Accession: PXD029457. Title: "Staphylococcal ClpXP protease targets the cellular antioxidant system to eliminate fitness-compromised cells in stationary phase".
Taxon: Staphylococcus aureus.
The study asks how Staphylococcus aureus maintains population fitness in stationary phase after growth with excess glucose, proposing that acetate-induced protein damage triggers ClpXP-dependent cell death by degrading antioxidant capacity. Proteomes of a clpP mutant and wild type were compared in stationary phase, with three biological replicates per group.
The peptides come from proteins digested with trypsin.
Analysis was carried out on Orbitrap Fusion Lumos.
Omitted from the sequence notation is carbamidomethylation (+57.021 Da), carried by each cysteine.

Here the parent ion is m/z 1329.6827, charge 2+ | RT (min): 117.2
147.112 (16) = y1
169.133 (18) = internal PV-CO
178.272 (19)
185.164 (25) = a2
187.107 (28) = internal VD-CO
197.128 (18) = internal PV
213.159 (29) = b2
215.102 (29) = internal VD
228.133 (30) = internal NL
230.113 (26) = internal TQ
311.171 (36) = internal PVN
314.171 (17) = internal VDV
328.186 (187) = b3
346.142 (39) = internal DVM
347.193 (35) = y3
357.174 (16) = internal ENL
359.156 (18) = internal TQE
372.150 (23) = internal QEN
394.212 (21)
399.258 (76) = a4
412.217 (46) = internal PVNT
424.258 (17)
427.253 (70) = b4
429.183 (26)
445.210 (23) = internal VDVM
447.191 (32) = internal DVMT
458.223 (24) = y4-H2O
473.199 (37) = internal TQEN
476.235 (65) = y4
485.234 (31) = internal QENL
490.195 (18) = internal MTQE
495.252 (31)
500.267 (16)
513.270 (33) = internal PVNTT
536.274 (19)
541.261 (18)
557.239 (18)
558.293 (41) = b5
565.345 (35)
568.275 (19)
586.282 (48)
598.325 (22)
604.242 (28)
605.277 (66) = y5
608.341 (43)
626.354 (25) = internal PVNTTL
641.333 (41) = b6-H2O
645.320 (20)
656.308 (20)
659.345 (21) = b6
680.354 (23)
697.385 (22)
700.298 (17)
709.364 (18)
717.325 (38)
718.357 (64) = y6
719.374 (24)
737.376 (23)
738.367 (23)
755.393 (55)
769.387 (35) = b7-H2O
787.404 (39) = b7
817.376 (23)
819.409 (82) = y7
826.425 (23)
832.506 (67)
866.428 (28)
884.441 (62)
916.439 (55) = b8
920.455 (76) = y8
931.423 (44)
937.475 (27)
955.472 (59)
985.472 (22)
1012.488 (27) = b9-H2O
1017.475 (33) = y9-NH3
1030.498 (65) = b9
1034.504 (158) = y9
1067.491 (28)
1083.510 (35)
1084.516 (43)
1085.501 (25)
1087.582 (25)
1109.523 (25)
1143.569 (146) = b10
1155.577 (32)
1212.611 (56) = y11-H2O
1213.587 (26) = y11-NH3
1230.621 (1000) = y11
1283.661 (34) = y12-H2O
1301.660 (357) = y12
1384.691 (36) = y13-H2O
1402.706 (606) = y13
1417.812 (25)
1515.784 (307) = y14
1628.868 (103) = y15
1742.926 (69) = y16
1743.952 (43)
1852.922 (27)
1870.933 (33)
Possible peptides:
1. IVDVMTQENLITAPVNTTLEEAEK (high)
Modified residues: none; Molecular formula: C114H192N28O42S; Error: +1.5 ppm; Taxon: Staphylococcus aureus; Stretches of unproven order: I1-V2, P14-V15, A22-E23